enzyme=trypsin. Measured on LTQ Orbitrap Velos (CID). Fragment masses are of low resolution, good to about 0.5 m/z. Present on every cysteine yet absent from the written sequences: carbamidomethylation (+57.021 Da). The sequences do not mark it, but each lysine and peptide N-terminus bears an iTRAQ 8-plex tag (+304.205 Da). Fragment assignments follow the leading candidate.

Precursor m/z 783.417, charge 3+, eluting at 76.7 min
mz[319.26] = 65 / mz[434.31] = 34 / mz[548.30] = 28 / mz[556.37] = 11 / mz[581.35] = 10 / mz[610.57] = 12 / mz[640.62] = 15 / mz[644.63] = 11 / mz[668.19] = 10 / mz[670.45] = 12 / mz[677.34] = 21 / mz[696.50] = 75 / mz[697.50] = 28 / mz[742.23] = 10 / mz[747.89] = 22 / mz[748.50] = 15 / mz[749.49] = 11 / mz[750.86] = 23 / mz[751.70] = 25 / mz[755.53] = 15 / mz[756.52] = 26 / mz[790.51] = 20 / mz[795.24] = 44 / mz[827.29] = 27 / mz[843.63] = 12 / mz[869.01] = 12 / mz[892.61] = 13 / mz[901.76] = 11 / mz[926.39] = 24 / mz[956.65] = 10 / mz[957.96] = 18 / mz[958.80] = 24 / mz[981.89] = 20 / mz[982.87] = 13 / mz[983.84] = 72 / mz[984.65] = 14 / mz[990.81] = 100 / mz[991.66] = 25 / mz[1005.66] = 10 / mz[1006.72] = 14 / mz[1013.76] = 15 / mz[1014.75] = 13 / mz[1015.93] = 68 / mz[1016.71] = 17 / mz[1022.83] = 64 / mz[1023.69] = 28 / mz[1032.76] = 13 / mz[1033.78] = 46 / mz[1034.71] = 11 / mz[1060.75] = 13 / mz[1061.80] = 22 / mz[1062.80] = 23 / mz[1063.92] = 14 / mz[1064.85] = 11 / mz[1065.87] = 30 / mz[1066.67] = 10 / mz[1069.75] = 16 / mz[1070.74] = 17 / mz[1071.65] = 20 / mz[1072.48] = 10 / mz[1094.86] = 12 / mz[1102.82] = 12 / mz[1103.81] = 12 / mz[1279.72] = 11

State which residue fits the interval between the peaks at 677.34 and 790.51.
Gap of 113.17 observed, consistent with residue mass 113.08 for leucine or isoleucine (L/I).

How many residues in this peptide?
The peptide is 15 residues long.

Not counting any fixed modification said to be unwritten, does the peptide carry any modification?
Yes, the following: oxidation on M4.

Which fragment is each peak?
y3 +GSR 319.26, y5 +ND 548.30, y6 +E 677.34, y7 +L 790.51, y9 +GK 1279.72, y9(2+) 640.62, y12(2+) +M(+15.99)IL 827.29, b2 +EF 581.35, b3 +D 696.50, b5 +M(+15.99)I 956.65, b6 +L 1069.75, b12(2+) 1015.93, b12-H2O(2+) 1006.72, y4 or b1 434.31, y14(2+) or b11(2+) 957.96, b3 isotope 697.50

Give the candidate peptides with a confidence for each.
EFDM(+15.99)ILGKLENDGSR
Probability correct: 99%

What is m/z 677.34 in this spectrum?
That peak, m/z 677.34, is y6: the last 6 residues (ENDGSR), charge 1+.